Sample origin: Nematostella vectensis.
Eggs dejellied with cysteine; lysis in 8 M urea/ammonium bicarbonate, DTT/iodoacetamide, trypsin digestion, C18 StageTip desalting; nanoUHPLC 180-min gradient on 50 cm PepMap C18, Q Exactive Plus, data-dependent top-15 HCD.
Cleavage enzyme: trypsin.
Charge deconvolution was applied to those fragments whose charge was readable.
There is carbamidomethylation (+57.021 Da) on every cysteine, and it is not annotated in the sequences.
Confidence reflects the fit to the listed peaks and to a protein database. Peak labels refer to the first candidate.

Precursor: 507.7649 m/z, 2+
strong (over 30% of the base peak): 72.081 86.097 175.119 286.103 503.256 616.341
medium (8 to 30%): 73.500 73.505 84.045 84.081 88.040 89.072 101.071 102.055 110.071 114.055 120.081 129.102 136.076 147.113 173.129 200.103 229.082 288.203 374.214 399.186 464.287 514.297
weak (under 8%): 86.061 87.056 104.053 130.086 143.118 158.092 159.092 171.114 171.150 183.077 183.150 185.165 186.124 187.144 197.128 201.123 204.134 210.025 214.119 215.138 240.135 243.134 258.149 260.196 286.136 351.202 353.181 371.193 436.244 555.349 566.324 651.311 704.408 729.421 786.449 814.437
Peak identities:
175.119	y1
374.214	y3
503.256	y4
616.341	y5
729.421	y6
786.449	y7
114.055	b1
229.082	b2
286.103	b3
399.186	b4
158.092	y1-NH3
86.061	a1
371.193	a4
143.118	GL-CO internal
171.114	GL internal
200.103	AQ internal
215.138	IE-CO internal
243.134	IE internal
84.045	immonium E-H2O
86.097	immonium L/I
88.040	immonium D
101.071	immonium Q
102.055	immonium E
Call: [Acetyl]-ADGLIEAQR
Est. probability: 99%
Runners-up: -
Mods: acetylation on the N-terminus | Elemental formula: C42H71N13O16 | Theoretical neutral mass: 1013.5142 Da | Matched intensity: 57% | Species: Nematostella vectensis | Residues the ladder does not order: A7-Q8